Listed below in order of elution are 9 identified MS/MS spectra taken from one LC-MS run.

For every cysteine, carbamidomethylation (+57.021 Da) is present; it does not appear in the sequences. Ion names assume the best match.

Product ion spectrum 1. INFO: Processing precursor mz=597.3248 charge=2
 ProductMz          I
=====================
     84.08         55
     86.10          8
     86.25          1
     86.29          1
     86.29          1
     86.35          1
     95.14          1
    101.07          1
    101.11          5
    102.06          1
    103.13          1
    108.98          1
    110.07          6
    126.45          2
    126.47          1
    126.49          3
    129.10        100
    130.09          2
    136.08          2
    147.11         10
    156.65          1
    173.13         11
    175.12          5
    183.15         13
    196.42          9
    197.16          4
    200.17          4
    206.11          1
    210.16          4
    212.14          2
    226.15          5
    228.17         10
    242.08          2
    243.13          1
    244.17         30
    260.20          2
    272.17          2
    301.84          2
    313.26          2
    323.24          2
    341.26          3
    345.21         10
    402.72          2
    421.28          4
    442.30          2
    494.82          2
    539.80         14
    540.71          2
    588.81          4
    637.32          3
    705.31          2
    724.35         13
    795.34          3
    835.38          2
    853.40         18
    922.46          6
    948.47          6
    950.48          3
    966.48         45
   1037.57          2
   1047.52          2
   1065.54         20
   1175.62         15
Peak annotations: 147.11 (y1 +K), 244.17 (y2 +P), 345.21 (y3 +T), 637.32 (y5 +YE), 724.35 (y6 +S), 853.40 (y7 +E), 966.48 (y8 +I), 1065.54 (y9 +V), 228.17 (b2 +KV), 341.26 (b3 +I), 950.48 (b8), 1047.52 (b9 +P), 129.10 (y1-H2O), 130.09 (y1-NH3), 226.15 (y2-H2O), 835.38 (y7-H2O), 948.47 (y8-H2O), 210.16 (b2-H2O), 323.24 (b3-H2O), 101.11 (a1), 200.17 (a2), 313.26 (a3), 588.81 (p-NH3++), 243.13 (internal IE), 84.08 (immonium K-NH3), 86.10 (immonium L/I), 102.06 (immonium E), 136.08 (immonium Y)
Sequences that fit:
  KVIESYETPK - 0.99

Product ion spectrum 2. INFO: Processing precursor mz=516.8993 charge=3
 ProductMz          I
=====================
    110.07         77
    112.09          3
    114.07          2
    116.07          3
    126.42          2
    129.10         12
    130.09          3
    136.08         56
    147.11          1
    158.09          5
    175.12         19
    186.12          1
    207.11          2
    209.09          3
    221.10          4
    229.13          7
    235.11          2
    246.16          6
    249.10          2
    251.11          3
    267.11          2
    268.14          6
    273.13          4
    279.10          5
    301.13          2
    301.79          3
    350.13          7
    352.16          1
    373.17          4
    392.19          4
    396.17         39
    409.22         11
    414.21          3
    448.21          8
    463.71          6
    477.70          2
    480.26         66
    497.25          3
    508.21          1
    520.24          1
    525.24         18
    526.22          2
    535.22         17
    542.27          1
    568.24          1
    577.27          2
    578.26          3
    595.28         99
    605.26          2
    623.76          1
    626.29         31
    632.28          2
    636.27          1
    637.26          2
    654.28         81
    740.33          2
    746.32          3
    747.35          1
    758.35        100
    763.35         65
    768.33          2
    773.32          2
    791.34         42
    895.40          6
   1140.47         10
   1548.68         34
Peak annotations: 175.12 (y1 +R), 246.16 (y2 +A), 409.22 (y3 +Y), 480.26 (y4 +A), 595.28 (y5 +D), 758.35 (y6 +Y), 895.40 (y7 +H), 448.21 (y7++), 268.14 (b2 +(pyro)-QR), 525.24 (b4 +EQ), 654.28 (b5 +E), 791.34 (b6 +H), 396.17 (b6++), 477.70 (b7++ +Y), 535.22 (b8++ +D), 1140.47 (b9 +A), 158.09 (y1-NH3), 229.13 (y2-NH3), 392.19 (y3-NH3), 577.27 (y5-H2O), 578.26 (y5-NH3), 740.33 (y6-H2O), 568.24 (y9-NH3++), 632.28 (y10-H2O++), 251.11 (b2-NH3), 508.21 (b4-NH3), 636.27 (b5-H2O), 637.26 (b5-NH3), 526.22 (b8-H2O++), 497.25 (a4), 626.29 (a5), 763.35 (a6), 1548.68 (p), 207.11 (internal AY-CO), 235.11 (internal AY), 249.10 (internal EH-H2O), 267.11 (internal EH), 273.13 (internal HY-CO), 279.10 (internal YD), 301.13 (internal HY), 350.13 (internal YDA), 414.21 (internal REQ), 112.09 (immonium R-NH3), 136.08 (immonium Y)
Sequences that fit:
  (pyro)-QREQEHYDAYAR - 0.99

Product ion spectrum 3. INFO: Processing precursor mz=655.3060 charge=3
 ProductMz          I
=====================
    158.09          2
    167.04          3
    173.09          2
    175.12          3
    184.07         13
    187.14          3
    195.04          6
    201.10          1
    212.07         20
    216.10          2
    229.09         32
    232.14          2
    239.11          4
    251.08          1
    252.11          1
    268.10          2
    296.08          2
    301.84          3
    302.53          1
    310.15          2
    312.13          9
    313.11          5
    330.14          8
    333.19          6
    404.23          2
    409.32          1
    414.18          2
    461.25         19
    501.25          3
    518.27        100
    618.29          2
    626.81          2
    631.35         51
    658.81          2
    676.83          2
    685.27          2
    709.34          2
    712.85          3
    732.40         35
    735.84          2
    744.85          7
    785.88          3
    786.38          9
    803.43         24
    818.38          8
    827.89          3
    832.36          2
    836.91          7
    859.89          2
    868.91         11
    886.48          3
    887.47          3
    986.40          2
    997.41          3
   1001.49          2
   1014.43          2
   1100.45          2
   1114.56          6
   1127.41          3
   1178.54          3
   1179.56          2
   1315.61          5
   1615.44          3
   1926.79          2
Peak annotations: 175.12 (y1 +R), 232.14 (y2 +G), 333.19 (y3 +T), 404.23 (y4 +A), 461.25 (y5 +G), 518.27 (y6 +G), 631.35 (y7 +L), 732.40 (y8 +T), 803.43 (y9 +A), 1178.54 (y12 +NNM(ox)), 1315.61 (y13 +H), 229.09 (b2 +NN), 330.14 (b3 +T), 1014.43 (b9), 158.09 (y1-NH3), 501.25 (y6-NH3), 735.84 (y15-NH3++), 859.89 (y17-NH3++), 212.07 (b2-NH3), 312.13 (b3-H2O), 313.11 (b3-NH3), 997.41 (b9-NH3), 201.10 (a2), 173.09 (internal AT), 216.10 (internal NT), 239.11 (internal TH), 252.11 (internal HN), 310.15 (internal ATH)
Sequences that fit:
  NNTFATHNNM(ox)ATLGGATGR - 0.99

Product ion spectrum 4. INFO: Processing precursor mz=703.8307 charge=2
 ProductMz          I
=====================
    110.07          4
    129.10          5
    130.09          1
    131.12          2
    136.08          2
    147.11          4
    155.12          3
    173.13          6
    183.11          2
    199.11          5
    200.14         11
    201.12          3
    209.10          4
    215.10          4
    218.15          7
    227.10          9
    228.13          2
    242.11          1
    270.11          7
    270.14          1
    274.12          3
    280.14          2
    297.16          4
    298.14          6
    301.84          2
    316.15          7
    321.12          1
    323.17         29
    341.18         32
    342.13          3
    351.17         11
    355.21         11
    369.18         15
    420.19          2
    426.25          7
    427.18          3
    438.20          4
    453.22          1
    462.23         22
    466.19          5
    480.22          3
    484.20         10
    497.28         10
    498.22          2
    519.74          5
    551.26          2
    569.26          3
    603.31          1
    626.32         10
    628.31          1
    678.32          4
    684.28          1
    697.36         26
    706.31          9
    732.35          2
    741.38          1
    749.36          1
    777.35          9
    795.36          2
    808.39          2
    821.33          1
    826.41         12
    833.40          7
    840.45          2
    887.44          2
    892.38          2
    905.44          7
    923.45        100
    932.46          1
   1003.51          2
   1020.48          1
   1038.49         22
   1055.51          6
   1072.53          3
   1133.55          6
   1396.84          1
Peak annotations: 147.11 (y1 +K), 218.15 (y2 +A), 355.21 (y3 +H), 426.25 (y4 +A), 497.28 (y5 +A), 626.32 (y6 +E), 697.36 (y7 +A), 826.41 (y8 +E), 923.45 (y9 +P), 462.23 (y9++), 1038.49 (y10 +D), 519.74 (y10++), 270.11 (b3 +(pyro)-QGT), 369.18 (b4 +V), 484.20 (b5 +D), 129.10 (y1-H2O), 130.09 (y1-NH3), 200.14 (y2-H2O), 201.12 (y2-NH3), 808.39 (y8-H2O), 905.44 (y9-H2O), 453.22 (y9-H2O++), 1020.48 (y10-H2O), 351.17 (b4-H2O), 466.19 (b5-H2O), 242.11 (a3), 341.18 (a4), 199.11 (internal PE-CO), 209.10 (internal AH), 215.10 (internal VD), 227.10 (internal PE), 298.14 (internal PEA), 316.15 (internal TVD), 342.13 (internal DPE), 427.18 (internal PEAE), 498.22 (internal PEAEA), 569.26 (internal PEAEAA), 110.07 (immonium H)
Sequences that fit:
  (pyro)-QGTVDPEAEAAHAK - 0.99
Probably co-isolated: LCSNVTEAEVER (2+, m/z 703.83): 274.12 (b2), 603.31 (y5), 732.35 (y6), 833.40 (y7), 932.46 (y8)

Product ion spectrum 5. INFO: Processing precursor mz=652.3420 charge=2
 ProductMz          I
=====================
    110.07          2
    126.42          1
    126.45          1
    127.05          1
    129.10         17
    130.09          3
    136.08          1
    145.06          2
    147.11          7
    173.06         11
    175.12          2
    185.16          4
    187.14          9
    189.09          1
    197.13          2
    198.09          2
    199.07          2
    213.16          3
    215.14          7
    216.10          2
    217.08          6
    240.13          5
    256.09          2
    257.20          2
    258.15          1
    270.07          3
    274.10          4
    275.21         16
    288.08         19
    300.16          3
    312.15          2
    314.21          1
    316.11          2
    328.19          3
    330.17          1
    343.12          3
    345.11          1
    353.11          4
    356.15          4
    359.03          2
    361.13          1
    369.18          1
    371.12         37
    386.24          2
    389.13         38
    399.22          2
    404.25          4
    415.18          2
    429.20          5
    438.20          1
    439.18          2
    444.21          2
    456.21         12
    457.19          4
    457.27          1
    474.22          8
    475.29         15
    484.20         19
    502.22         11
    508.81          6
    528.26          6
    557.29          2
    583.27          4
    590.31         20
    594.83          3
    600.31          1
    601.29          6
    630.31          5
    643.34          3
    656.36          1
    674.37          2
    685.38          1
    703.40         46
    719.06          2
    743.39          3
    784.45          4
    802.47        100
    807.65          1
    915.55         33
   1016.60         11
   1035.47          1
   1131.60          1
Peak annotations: 147.11 (y1 +K), 275.21 (y2 +K), 404.25 (y3 +E), 475.29 (y4 +A), 590.31 (y5 +D), 703.40 (y6 +I), 802.47 (y7 +V), 915.55 (y8 +I), 1016.60 (y9 +T), 508.81 (y9++), 594.83 (y11++ +GD), 173.06 (b2 +DG), 288.08 (b3 +D), 389.13 (b4 +T), 502.22 (b5 +I), 601.29 (b6 +V), 129.10 (y1-H2O), 130.09 (y1-NH3), 257.20 (y2-H2O), 386.24 (y3-H2O), 784.45 (y7-H2O), 270.07 (b3-H2O), 371.12 (b4-H2O), 484.20 (b5-H2O), 583.27 (b6-H2O), 145.06 (a2), 361.13 (a4), 474.22 (a5), 643.34 (p-H2O++), 185.16 (internal IV-CO), 187.14 (internal TI-CO), 189.09 (internal DT-CO), 197.13 (internal TI-H2O), 199.07 (internal DT-H2O), 213.16 (internal IV), 215.14 (internal TI), 217.08 (internal DT), 240.13 (internal EK-H2O), 256.09 (internal GDT-H2O), 258.15 (internal EK), 274.10 (internal GDT), 300.16 (internal IDA), 312.15 (internal DTI-H2O), 314.21 (internal TIV), 316.11 (internal DAE), 328.19 (internal VID), 330.17 (internal DTI), 399.22 (internal VIDA), 429.20 (internal IDAE), 444.21 (internal DAEK)
Sequences that fit:
  DGDTIVIDAEKK - 0.99

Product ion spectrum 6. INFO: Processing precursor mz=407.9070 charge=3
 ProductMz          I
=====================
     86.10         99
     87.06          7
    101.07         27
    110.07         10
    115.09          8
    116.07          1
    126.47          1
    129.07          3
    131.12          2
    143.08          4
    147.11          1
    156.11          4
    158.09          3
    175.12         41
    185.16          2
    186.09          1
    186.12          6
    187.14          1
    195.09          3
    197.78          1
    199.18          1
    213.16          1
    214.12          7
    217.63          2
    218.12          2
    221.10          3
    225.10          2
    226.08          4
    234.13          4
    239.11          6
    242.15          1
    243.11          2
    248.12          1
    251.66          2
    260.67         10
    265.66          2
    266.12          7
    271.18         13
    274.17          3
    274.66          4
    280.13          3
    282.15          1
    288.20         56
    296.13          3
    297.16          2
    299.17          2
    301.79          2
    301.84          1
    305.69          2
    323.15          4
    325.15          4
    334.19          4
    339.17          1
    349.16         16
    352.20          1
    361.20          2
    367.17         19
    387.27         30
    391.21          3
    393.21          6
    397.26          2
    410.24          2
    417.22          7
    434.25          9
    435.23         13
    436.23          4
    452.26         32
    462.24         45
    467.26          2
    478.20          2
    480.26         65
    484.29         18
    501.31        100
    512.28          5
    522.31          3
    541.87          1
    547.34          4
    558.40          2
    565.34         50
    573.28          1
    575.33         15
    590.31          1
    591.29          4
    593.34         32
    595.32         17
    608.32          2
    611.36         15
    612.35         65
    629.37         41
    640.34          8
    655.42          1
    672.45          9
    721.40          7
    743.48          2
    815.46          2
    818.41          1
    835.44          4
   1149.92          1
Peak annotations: 175.12 (y1 +R), 288.20 (y2 +I), 387.27 (y3 +V), 501.31 (y4 +N), 629.37 (y5 +Q), 129.07 (b2 +AG), 266.12 (b3 +H), 367.17 (b4 +T), 480.26 (b5 +L), 593.34 (b6 +I), 721.40 (b7 +Q), 361.20 (b7++), 835.44 (b8 +N), 158.09 (y1-NH3), 271.18 (y2-NH3), 484.29 (y4-NH3), 612.35 (y5-NH3), 248.12 (b3-H2O), 349.16 (b4-H2O), 462.24 (b5-H2O), 575.33 (b6-H2O), 352.20 (b7-H2O++), 818.41 (b8-NH3), 101.07 (a2), 452.26 (a5), 565.34 (a6), 611.36 (p++), 185.16 (internal VI-CO), 186.12 (internal NV-CO), 195.09 (internal GH), 213.16 (internal VI), 214.12 (internal NV), 221.10 (internal HT-H2O), 239.11 (internal HT), 242.15 (internal IQ), 243.11 (internal QN), 296.13 (internal GHT), 86.10 (immonium L/I), 87.06 (immonium N), 110.07 (immonium H)
Sequences that fit:
  AGHTLIQNVIR - 0.99

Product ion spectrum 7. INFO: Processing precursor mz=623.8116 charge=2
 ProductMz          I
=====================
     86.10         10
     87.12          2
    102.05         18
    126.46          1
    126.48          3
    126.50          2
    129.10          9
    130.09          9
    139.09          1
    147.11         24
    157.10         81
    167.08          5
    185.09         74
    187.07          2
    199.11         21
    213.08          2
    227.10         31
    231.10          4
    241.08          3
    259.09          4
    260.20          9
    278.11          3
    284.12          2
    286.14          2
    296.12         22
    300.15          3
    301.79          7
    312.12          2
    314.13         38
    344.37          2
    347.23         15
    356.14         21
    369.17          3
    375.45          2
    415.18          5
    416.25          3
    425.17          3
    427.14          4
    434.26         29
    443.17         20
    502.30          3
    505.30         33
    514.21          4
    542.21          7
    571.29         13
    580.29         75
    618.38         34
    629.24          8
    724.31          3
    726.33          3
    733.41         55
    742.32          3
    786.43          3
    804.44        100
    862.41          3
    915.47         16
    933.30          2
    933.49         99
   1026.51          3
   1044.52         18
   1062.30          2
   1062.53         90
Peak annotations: 147.11 (y1 +K), 260.20 (y2 +L), 347.23 (y3 +S), 434.26 (y4 +S), 505.30 (y5 +A), 618.38 (y6 +L), 733.41 (y7 +D), 804.44 (y8 +A), 933.49 (y9 +E), 1062.53 (y10 +E), 580.29 (y11++ +P), 185.09 (b2 +SP), 314.13 (b3 +E), 443.17 (b4 +E), 514.21 (b5 +A), 629.24 (b6 +D), 742.32 (b7 +L), 129.10 (y1-H2O), 130.09 (y1-NH3), 416.25 (y4-H2O), 786.43 (y8-H2O), 915.47 (y9-H2O), 1044.52 (y10-H2O), 571.29 (y11-H2O++), 167.08 (b2-H2O), 296.12 (b3-H2O), 425.17 (b4-H2O), 724.31 (b7-H2O), 157.10 (a2), 286.14 (a3), 415.18 (a4), 187.07 (internal AD), 199.11 (internal PE-CO), 227.10 (internal PE), 231.10 (internal EE-CO), 241.08 (internal EE-H2O), 259.09 (internal EE), 356.14 (internal PEE), 542.21 (internal PEEAD), 86.10 (immonium L/I), 102.05 (immonium E)
Sequences that fit:
  SPEEADLASSLK - 0.99

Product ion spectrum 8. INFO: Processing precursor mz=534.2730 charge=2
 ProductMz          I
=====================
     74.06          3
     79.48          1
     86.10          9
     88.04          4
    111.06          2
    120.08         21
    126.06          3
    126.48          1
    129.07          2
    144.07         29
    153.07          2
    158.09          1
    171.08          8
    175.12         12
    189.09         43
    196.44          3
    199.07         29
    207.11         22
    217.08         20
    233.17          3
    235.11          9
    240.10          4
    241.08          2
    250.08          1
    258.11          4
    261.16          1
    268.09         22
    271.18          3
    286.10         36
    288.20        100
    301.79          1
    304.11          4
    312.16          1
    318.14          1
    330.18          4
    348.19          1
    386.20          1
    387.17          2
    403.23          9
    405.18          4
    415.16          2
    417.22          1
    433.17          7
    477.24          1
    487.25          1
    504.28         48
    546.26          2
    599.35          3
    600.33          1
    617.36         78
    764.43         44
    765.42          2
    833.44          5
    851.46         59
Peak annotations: 175.12 (y1 +R), 288.20 (y2 +L), 403.23 (y3 +D), 504.28 (y4 +T), 617.36 (y5 +L), 764.43 (y6 +F), 851.46 (y7 +S), 217.08 (b2 +DT), 304.11 (b3 +S), 158.09 (y1-NH3), 271.18 (y2-NH3), 386.20 (y3-NH3), 487.25 (y4-NH3), 599.35 (y5-H2O), 600.33 (y5-NH3), 833.44 (y7-H2O), 199.07 (b2-H2O), 286.10 (b3-H2O), 433.17 (b4-H2O), 546.26 (b5-H2O), 88.04 (a1), 189.09 (a2), 207.11 (internal SF-CO), 233.17 (internal FL-CO), 235.11 (internal SF), 261.16 (internal FL), 348.19 (internal SFL), 477.24 (internal FLTD), 74.06 (immonium T), 86.10 (immonium L/I), 120.08 (immonium F)
Sequences that fit:
  DTSFLTDLR - 0.99

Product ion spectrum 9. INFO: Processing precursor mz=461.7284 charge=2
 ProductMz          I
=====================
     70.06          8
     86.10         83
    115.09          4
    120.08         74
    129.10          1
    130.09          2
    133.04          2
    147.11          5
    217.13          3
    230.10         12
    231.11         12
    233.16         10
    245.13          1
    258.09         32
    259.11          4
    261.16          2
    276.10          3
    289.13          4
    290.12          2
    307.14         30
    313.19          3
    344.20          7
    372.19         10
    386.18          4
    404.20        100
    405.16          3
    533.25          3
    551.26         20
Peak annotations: 147.11 (y1 +K), 307.14 (y2 +C), 404.20 (y3 +P), 551.26 (y4 +F), 259.11 (b2 +(pyro)-QF), 372.19 (b3 +L), 129.10 (y1-H2O), 130.09 (y1-NH3), 289.13 (y2-H2O), 290.12 (y2-NH3), 386.18 (y3-H2O), 533.25 (y4-H2O), 231.11 (a2), 344.20 (a3), 217.13 (internal FP-CO), 230.10 (internal PC-CO), 233.16 (internal FL-CO), 245.13 (internal FP), 258.09 (internal PC), 261.16 (internal FL), 405.16 (internal FPC), 70.06 (immonium P), 86.10 (immonium L/I), 120.08 (immonium F), 133.04 (immonium C(cam))
Sequences that fit:
  (pyro)-QFLFPCK - 0.99

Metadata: The sample was taken from Sordaria macrospora. Conditions of this sample: strain: R19027 (wild type); genotype: wild type; genome: PRJNA391581; material: mycelium; time: 7 days; medium: BMM liquid medium; method: trypsin digestion, pH 8. The enzyme used for digestion was trypsin.